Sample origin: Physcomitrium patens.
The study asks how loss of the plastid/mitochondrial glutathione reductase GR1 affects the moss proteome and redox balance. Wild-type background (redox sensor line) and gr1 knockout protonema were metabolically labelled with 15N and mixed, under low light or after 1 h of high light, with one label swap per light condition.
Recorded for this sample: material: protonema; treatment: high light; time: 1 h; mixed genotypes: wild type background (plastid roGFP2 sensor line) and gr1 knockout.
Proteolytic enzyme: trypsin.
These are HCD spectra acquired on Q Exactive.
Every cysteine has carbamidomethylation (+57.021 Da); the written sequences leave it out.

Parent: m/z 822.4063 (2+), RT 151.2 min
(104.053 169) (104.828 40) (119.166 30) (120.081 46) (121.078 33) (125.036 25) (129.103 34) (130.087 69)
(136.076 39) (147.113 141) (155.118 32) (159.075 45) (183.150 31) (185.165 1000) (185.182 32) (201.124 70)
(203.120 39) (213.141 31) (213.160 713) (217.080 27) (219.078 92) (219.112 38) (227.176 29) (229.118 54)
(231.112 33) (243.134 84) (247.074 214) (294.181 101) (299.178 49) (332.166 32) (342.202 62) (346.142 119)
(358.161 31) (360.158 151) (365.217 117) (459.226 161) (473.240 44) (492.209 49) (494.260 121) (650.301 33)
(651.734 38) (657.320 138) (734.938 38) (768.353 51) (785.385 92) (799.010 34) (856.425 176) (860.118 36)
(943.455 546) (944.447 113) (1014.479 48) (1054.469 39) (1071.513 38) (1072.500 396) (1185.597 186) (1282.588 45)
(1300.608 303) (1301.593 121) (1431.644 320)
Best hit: LVMDLESAQYEAFK [98%]
Formula: C74H114N16O24S
Precursor error: +4.1 ppm
Explained intensity: 84%
Cleavages seen: 12 of 13
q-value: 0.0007
Protein match: 5-methyltetrahydropteroyltriglutamate--homocysteine S-methyltransferase (LOC112295027, A9RWS2)
Location: 210-223
Taxon: Physcomitrium patens
Ion assignments: 185.165: a2 | 213.160: b2 | 943.455: y8 | 1072.500: y9 | 1431.644: y12 | 1300.608: y11 | 247.074: internal-MD | 1185.597: y10 | 856.425: y7 | 104.053: imm M | 459.226: b4 | 360.158: internal-MDL | 147.113: y1 | 657.320: y5 | 494.260: y4 | 346.142: internal-VMD | 365.217: y3 | 294.181: y2 | 785.385: y6 | 243.134: internal-LE | 201.124: internal-DL-CO | 130.087: y1-NH3 | 229.118: internal-DL | 768.353: y6-NH3 | 492.209: internal-AQYE | 120.081: imm F | 159.075: internal-SA | 1282.588: y11-H2O | 136.076: imm Y | 1054.469: y9-H2O | 219.112: internal-AF | 129.103: y1-H2O | 358.161: internal-DLE | 217.080: internal-ES